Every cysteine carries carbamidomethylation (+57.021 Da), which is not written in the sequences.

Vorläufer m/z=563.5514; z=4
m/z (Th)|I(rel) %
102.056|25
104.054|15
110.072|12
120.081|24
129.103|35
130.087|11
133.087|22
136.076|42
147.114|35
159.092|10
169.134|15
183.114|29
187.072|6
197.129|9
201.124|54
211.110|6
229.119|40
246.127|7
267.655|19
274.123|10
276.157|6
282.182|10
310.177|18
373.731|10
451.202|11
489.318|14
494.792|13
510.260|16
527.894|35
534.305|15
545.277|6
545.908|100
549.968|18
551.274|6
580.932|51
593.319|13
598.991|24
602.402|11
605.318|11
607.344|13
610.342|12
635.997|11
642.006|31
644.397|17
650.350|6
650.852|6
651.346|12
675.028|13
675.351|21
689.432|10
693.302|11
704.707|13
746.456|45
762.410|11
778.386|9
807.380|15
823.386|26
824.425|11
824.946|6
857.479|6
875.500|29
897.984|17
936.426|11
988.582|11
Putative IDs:
1. EVVEFYRDPQLEGSLSRVK (confidence 99%)
Molecular formula: C100H159N27O32 | Theoretical neutral mass: 2250.1644 Da | Bonds covered: 11 of 18 | Protein: Envoplakin (EVPL, Q92817) | Taxon: Homo sapiens | Precursor neutral mass: 2250.176 Da | Order not fixed by the main ion series: E1-V2, Y6-Q10, S16-V18
Peak annotations: 102.056: a1, 120.081: Imm-F, 129.103: y1-H2O, 130.087: y1-NH3, 136.076: Imm-Y, 147.114: y1, 187.072: EG internal, 201.124: a2, 211.110: b2-H2O, 229.119: b2, 310.177: b3-H2O, 373.731: y7 2+, 489.318: y4, 494.792: y9 2+, 549.968: y14 3+, 598.991: y15 3+, 602.402: y5, 642.006: y16 3+, 675.028: y17 3+, 689.432: y6, 746.456: y7, 875.500: y8, 897.984: y15 2+, 988.582: y9

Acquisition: Species sampled: Homo sapiens. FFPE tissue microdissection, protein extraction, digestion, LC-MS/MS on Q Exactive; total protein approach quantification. Conditions of this sample: material: colorectal tissue, microdissected cells (FFPE); clinical group: adenoma. Digestion: trypsin. The peptide ions were fragmented by HCD.